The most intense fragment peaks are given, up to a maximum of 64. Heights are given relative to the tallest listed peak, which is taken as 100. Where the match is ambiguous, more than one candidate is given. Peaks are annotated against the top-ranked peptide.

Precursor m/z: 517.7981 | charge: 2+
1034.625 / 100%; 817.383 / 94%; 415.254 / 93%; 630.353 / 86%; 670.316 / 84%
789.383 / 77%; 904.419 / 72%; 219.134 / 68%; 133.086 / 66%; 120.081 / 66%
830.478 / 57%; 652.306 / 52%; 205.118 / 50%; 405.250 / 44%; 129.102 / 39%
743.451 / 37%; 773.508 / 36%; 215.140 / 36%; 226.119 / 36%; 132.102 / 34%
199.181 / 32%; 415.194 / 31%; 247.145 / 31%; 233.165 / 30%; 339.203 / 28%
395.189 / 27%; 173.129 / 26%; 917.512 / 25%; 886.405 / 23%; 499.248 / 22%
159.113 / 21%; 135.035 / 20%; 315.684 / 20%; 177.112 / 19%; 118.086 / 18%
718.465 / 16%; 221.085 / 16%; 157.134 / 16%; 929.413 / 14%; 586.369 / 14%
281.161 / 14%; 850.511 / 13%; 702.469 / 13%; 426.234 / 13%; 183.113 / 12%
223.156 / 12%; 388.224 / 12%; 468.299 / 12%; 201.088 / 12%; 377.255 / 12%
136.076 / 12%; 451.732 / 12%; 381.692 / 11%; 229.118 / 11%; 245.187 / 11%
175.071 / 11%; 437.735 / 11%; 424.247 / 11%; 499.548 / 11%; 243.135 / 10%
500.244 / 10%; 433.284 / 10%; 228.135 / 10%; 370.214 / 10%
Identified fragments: 118.086 y1; 205.118 y2; 405.250 b3; 315.684 b5^2; 743.451 b6; 830.478 b7; 917.512 b8; 388.224 b3-NH3; 377.255 a3; 136.076 immonium Y
Possible peptides:
#1 KLYPQLSSV: 0.99
Modified residues: none; Chemical formula: C48H79N11O14; Intensity explained: 15%; Protein's organism: Homo sapiens; Residues whose order the peaks leave open: K1-Y3, P4-Q5
Looks chimeric with: REEPGTFSI/2 at m/z 518.26, with 132.102 y1; 219.134 y2; 415.194 b3; 670.316 b6; 817.383 b7; 904.419 b8

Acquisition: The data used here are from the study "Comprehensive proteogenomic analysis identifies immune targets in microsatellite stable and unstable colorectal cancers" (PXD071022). The material is from Homo sapiens. Sample conditions: material: primary tumor tissue (colon); clinical group: colorectal adenocarcinoma; extract: HLA class I peptides (W6/32 immunoprecipitation). No enzymatic digestion preceded the measurement of these peptides. Instrument = Orbitrap Ascend.